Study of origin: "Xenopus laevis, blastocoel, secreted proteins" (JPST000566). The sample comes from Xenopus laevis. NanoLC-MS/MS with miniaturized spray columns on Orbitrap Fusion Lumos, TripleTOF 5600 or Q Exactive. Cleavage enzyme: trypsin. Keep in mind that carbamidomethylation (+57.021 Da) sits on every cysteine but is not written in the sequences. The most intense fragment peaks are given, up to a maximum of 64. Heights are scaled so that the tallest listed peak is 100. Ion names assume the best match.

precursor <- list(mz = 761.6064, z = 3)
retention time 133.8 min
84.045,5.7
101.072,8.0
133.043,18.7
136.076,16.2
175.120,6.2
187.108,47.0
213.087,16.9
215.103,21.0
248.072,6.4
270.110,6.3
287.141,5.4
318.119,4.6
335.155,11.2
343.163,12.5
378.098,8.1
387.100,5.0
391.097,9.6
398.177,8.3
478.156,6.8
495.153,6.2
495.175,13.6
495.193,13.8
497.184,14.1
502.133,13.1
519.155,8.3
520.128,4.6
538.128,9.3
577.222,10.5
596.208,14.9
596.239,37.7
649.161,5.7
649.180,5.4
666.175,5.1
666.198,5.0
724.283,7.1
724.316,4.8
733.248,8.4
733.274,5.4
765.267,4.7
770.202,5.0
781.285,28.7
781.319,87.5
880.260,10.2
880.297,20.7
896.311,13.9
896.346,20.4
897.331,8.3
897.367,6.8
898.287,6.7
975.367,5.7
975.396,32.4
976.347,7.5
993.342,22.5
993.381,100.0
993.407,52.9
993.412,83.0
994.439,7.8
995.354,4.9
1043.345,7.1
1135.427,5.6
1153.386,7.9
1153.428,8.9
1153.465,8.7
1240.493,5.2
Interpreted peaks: y1 +R at 175.120 | y2 +C at 335.155 | y3 +C at 495.175 | y4 +T at 596.239 | y5 +Q at 724.283 | y6 +G at 781.319 | y7 +D at 896.346 | y8 +P at 993.381 | y8^2 at 497.184 | y9 +C at 1153.428 | y9^2 at 577.222 | y10 +S at 1240.493 | b2 +DV at 215.103 | b3 +Q at 343.163 | b6 +CDD at 733.248 | b7 +M[+15.9949] at 880.297 | b8 +Y at 1043.345 | y2-17 at 318.119 | y3-17 at 478.156 | y8-18 at 975.367 | y8-17 at 976.347 | y9-18 at 1135.427 | a2 at 187.108 | internal PD at 213.087 | internal SC at 248.072 | internal PDG at 270.110 | internal GQT at 287.141 | internal DDM[+15.9949] at 378.098 | internal CDD at 391.097 | internal PDGQ at 398.177 | internal QCDD at 519.155 | internal CDDM[+15.9949] at 538.128 | imm. Q-17 at 84.045 | imm. Q at 101.072 | imm. C(cam) at 133.043 | imm. Y at 136.076
Peptide matches:
* DVQCDDM[+15.9949]YSCPDGQTCCR, 0.99
Theoretical neutral mass: 2281.7803 Da
Share of listed intensity explained: 60%
Bonds covered: 14 of 17
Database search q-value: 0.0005
Measured neutral mass: 2281.797 Da